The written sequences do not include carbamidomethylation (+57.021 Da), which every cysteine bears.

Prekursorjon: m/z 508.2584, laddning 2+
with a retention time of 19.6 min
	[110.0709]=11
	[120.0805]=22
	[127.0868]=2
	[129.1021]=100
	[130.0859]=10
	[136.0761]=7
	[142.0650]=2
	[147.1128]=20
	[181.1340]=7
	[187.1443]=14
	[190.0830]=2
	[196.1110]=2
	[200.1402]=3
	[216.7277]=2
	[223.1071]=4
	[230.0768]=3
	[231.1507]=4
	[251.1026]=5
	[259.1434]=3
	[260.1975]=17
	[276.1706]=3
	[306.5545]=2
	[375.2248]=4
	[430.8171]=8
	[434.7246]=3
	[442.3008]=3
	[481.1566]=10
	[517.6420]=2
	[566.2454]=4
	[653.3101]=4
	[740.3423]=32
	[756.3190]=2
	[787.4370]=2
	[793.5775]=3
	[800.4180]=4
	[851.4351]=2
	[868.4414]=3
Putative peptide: FKSYDDLK [very strong]
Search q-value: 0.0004 | Order taken from the database: Y4-D5
Fragment matches:
	[110.0709]=11 "?"
	[120.0805]=22 "imm(F)"
	[127.0868]=2 "?"
	[129.1021]=100 "y1-H2O"
	[130.0859]=10 "y1-NH3"
	[136.0761]=7 "imm(Y)"
	[142.0650]=2 "?"
	[147.1128]=20 "y1"
	[181.1340]=7 "?"
	[187.1443]=14 "?"
	[190.0830]=2 "?"
	[196.1110]=2 "?"
	[200.1402]=3 "?"
	[216.7277]=2 "?"
	[223.1071]=4 "?"
	[230.0768]=3 "?"
	[231.1507]=4 "?"
	[251.1026]=5 "?"
	[259.1434]=3 "b2-NH3"
	[260.1975]=17 "y2"
	[276.1706]=3 "b2"
	[306.5545]=2 "?"
	[375.2248]=4 "y3"
	[430.8171]=8 "?"
	[434.7246]=3 "y7^2"
	[442.3008]=3 "?"
	[481.1566]=10 "internal-SYDD"
	[517.6420]=2 "?"
	[566.2454]=4 "?"
	[653.3101]=4 "y5"
	[740.3423]=32 "y6"
	[756.3190]=2 "b6"
	[787.4370]=2 "?"
	[793.5775]=3 "?"
	[800.4180]=4 "?"
	[851.4351]=2 "?"
	[868.4414]=3 "y7"

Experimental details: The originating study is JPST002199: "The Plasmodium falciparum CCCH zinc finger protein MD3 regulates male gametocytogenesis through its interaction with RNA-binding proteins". Peptides were generated by digestion with trypsin. Fragmentation = HCD.